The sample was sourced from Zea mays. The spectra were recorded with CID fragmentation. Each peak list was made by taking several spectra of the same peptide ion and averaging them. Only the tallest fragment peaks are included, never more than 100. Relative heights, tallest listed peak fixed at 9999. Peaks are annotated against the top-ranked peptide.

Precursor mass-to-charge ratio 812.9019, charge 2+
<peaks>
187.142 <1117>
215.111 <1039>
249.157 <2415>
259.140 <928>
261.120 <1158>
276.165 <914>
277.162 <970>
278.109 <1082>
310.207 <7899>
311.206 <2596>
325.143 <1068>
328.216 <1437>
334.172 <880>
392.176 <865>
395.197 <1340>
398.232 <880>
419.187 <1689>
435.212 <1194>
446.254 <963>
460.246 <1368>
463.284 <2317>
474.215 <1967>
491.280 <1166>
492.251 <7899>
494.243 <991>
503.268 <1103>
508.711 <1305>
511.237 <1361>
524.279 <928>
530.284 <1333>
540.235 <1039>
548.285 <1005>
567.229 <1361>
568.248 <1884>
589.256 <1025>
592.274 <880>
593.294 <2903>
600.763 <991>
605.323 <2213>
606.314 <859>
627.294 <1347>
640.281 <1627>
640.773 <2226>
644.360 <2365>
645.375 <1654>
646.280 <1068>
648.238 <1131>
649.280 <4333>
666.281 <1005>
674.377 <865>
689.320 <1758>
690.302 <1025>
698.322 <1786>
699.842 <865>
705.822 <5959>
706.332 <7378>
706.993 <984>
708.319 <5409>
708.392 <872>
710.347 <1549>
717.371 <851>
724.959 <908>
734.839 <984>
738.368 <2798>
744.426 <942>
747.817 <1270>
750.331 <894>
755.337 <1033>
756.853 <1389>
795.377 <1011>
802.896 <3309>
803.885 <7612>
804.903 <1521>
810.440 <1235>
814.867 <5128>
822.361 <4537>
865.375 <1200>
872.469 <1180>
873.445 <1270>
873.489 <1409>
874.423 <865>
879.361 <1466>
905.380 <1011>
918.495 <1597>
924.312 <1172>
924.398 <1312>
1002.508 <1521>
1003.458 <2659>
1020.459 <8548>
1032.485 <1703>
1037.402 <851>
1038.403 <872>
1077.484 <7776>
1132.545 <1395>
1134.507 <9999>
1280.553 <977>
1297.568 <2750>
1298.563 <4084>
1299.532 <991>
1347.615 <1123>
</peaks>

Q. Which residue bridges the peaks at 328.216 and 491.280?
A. With a residue mass of 163.063, tyrosine (Y) matches the gap of 163.064.

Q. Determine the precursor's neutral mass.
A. By the relation M = (m/z − 1.00728) × 2, M is 1623.789 Da.

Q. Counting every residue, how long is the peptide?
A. Its length is 15 residues.

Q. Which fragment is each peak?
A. a2 (187.142), y2-NH3 (215.111), int(PY) (261.120), int(YGG) (278.109), b3-H2O (310.207), b3-H2O M+1 (311.206), b3 (328.216), int(LYG) (334.172), y3 (395.197), int(TPYG) (419.187), int(TLYG) (435.212), a4 (463.284), b4 (491.280), y4 (492.251), b5-H2O (530.284), y5 (593.294), b6 (605.323), y12-H2O++ (640.281), y12-NH3++ (640.773), y12++ (649.280), y6-H2O (690.302), y13++ (705.822), y13++ M+1 (706.332), y6 (708.319), parent-H2O++ (803.885), y7 (822.361), y8-H2O (905.380), y9 (1020.459), b10 (1032.485), y10 (1077.484), y11 (1134.507), y12-NH3 (1280.553), y12 (1297.568), y12 M+1 (1298.563)

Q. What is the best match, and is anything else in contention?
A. LTLYGGPTNDTPYGR, secure

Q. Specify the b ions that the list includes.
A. b3, b4, b6 and b10.

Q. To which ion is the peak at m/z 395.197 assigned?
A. The peak at m/z 395.197 belongs to y3, i.e. the last 3 residues (YGR), charge 1+.

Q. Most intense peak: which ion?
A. That's y11 at m/z 1134.507, in other words the last 11 residues (GGPTNDTPYGR), charge 1+.

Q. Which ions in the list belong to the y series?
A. y3, y4, y5, y6, y7, y9, y10, y11, y12 and y13.